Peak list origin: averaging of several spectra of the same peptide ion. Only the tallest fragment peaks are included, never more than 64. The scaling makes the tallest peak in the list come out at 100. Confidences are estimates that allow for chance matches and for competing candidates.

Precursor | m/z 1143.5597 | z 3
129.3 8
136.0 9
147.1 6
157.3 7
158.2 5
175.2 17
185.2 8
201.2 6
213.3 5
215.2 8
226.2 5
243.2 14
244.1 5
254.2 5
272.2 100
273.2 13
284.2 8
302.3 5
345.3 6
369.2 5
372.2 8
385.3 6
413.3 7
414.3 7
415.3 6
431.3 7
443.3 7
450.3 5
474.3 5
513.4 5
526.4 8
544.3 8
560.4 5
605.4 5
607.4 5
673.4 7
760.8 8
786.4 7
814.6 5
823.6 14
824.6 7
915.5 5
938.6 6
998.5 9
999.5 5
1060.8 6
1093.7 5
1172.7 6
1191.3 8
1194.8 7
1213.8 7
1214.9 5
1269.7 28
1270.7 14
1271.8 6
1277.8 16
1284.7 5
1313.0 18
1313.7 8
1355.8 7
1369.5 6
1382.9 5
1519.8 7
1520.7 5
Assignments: 175.2 [y1], 272.2 [y2], 474.3 [y4], 823.6 [y7], 938.6 [y8], 1172.7 [y10], 1269.7 [y11], 1519.8 [y13], 1060.8 [y19 2+], 1277.8 [y23 2+], 1313.0 [y24 2+], 243.2 [b2], 372.2 [b3], 443.3 [b4], 544.3 [b5], 254.2 [y2-H2O], 369.2 [y3-H2O], 526.4 [b5-H2O], 673.4 [b6-H2O], 786.4 [b7-H2O], 215.2 [a2], 136.0 [Y immonium], 824.6 [y7 isotope], 1270.7 [y11 isotope], 1520.7 [y13 isotope]
Assignment: LEEATFLAGDN(+0.98)FTIADLSHLPYADHLVSDPR
How sure: confident
Chemical formula: C154H230N38O51 | Intensity explained: 57% | Order not fixed by the main ion series: L1-E2, F6-L7, G9-F12, T13-S18, H19-L20, Y22-A23, H25-V27, S28-D29

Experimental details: Sample: Zea mays. Spectra were acquired by HCD fragmentation. Fragment m/z values are accurate only to about 0.5.